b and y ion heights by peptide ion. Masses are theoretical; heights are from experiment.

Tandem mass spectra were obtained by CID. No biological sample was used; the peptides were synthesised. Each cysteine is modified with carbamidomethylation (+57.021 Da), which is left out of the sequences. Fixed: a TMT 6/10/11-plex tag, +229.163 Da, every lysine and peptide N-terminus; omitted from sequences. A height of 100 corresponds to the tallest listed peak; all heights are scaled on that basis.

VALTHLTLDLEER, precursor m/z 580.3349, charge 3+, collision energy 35
(175.119,3.0) = y1,
(304.162,18.0) = y2,
(329.239,2.0) = b1,
(376.237,42.0) = b5^2,
(400.276,4.0) = b2,
(433.204,23.0) = y3,
(438.227,3.0) = y7^2,
(483.303,16.0) = b7^2,
(494.769,2.0) = y8^2,
(513.360,8.0) = b3,
(539.845,3.0) = b8^2,
(546.288,100.0) = y4,
(563.299,13.0) = y9^2,
(597.358,25.0) = b9^2,
(613.822,4.0) = y10^2,
(614.407,19.0) = b4,
(653.900,8.0) = b10^2,
(661.315,12.0) = y5,
(670.364,3.0) = y11^2,
(705.883,5.0) = y12^2,
(718.422,19.0) = b11^2,
(751.466,9.0) = b5,
(774.399,19.0) = y6,
(782.943,11.0) = b12^2,
(864.550,1.0) = b6,
(875.447,35.0) = y7,
(988.531,11.0) = y8

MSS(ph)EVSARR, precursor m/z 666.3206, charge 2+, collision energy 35
(294.682,4.0) = y5^2,
(331.220,4.0) = y2,
(359.204,4.0) = y6^2,
(361.211,20.0) = b1,
(402.257,8.0) = y3,
(442.703,5.0) = y7^2,
(448.243,22.0) = b2,
(486.219,6.0) = y8^2,
(489.289,15.0) = y4,
(579.265,23.0) = b8^2,
(588.358,100.0) = y5,
(615.241,19.0) = b3,
(717.400,23.0) = y6,
(744.284,16.0) = b4,
(843.352,13.0) = b5,
(884.399,6.0) = y7,
(930.384,2.0) = b6,
(971.431,13.0) = y8,
(1001.421,2.0) = b7,
(1157.522,38.0) = b8

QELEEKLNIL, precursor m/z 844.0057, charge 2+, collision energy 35
(358.229,8.0) = b1,
(359.229,1.0) = y3,
(472.313,1.0) = y4,
(487.271,16.0) = b2,
(600.355,13.0) = b3,
(608.353,29.0) = b6^2,
(664.895,23.0) = b7^2,
(665.395,13.0) = y9^2,
(721.916,100.0) = b8^2,
(729.398,17.0) = b4,
(778.458,66.0) = b9^2,
(829.571,9.0) = y5,
(858.441,13.0) = b5,
(958.613,12.0) = y6,
(1087.656,9.0) = y7,
(1200.740,13.0) = y8,
(1215.698,2.0) = b6,
(1328.783,2.0) = b7,
(1329.783,9.0) = y9

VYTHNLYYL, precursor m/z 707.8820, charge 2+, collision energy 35
(295.165,2.0) = y2,
(365.708,3.0) = b4^2,
(422.729,26.0) = b5^2,
(458.229,2.0) = y3,
(479.271,46.0) = b6^2,
(560.803,100.0) = b7^2,
(571.313,1.0) = y4,
(593.350,5.0) = b3,
(642.335,47.0) = b8^2,
(685.356,8.0) = y5,
(730.409,4.0) = b4,
(844.451,4.0) = b5,
(957.536,8.0) = b6,
(1120.599,4.0) = b7

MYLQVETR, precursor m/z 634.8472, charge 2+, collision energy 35
(276.167,62.0) = y2,
(361.211,14.0) = b1,
(405.209,3.0) = y3,
(504.278,4.0) = y4,
(524.274,20.0) = b2,
(637.358,4.0) = b3,
(745.420,9.0) = y6,
(765.417,27.0) = b4,
(864.485,22.0) = b5,
(908.484,23.0) = y7,
(993.528,100.0) = b6,
(1094.575,9.0) = b7